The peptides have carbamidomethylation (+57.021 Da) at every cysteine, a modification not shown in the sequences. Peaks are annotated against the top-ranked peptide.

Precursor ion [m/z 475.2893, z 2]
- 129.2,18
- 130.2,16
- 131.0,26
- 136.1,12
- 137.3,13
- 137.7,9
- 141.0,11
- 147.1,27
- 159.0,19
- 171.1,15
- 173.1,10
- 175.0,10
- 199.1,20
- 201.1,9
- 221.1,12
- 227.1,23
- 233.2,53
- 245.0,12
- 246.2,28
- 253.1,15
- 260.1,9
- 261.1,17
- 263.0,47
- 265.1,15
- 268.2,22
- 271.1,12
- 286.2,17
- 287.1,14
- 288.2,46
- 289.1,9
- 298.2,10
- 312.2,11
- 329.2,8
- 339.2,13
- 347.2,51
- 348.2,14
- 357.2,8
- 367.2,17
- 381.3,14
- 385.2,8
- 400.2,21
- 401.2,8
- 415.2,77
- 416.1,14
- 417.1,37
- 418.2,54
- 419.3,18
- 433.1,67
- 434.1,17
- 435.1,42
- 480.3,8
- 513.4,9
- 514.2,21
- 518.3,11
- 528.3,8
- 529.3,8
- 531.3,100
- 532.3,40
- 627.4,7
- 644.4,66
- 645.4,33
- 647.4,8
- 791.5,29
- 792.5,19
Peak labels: 131.0 is a2, 141.0 is b2-H2O, 147.1 is y1, 159.0 is b2, 246.2 is y2, 288.2 is b3-H2O, 329.2 is y3-H2O, 347.2 is y3, 418.2 is y4, 513.4 is y5-H2O, 514.2 is b5-H2O or y5-NH3, 531.3 is y5, 627.4 is y6-NH3, 644.4 is y6, 645.4 is y6 M+1, 791.5 is y7, 792.5 is y7 M+1
Peptide matches: {"GTFLIATVK": 0.99}
Mods: none
Molecular formula: C45H76N10O12
Cleavages seen: 7 of 8
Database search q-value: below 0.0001
Protein's organism: Trichodesmium erythraeum
Order not shown by the fragments: G1-T2

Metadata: The material is from Trichodesmium erythraeum IMS101. Conditions of this sample: strain: IMS101. The protease used was trypsin. Mass spectrometer used: Orbitrap Fusion. MS2 resolution: low (0.5 m/z tolerance).